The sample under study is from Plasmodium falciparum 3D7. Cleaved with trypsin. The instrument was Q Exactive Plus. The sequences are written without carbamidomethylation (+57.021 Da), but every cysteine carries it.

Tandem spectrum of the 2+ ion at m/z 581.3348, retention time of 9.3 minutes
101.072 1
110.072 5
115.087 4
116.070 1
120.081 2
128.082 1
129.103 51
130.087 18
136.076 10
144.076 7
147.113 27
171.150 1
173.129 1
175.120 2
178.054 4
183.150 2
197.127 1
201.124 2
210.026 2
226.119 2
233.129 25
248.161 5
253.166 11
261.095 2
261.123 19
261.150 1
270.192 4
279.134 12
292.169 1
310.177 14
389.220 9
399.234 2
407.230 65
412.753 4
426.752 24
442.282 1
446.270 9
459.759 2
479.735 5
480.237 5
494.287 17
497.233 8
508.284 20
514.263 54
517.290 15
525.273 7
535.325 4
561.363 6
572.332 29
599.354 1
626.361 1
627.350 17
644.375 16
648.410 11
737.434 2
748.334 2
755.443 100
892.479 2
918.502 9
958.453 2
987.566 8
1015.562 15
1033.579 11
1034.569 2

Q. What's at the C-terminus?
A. The residue is lysine (K).

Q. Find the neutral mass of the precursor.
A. 1160.655 Da = 2 × (m/z − 1.00728).

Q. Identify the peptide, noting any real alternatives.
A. LREDIKPYK (near certain)

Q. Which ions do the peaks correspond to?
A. 129.103 (y1-H2O+); 130.087 (y1-NH3+); 136.076 (immonium Y); 147.113 (y1+); 233.129 (int. PY-CO); 253.166 (b2-NH3+); 261.123 (int. PY); 270.192 (b2+); 292.169 (y2-H2O+); 310.177 (y2+); 389.220 (y3-H2O+); 399.234 (b3+); 407.230 (y3+); 426.752 (b7++); 497.233 (b4-NH3+); 508.284 (b8++); 514.263 (b4+); 535.325 (y4+); 572.332 (precursor-H2O++); 599.354 (a5+); 627.350 (b5+); 648.410 (y5+); 737.434 (b6-H2O+); 755.443 (b6+); 892.479 (y7+); 987.566 (a8+); 1015.562 (b8+)

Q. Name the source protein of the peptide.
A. ATP synthase F0 subunit a-like protein, putative (PF3D7_0719100, Q8IBR0), residues 69 to 77.

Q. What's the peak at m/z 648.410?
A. m/z 648.410 is identified as y5+, representing the last 5 residues (IKPYK), charge 1+.

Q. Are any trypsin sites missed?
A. Number missed: 1, directly after R2.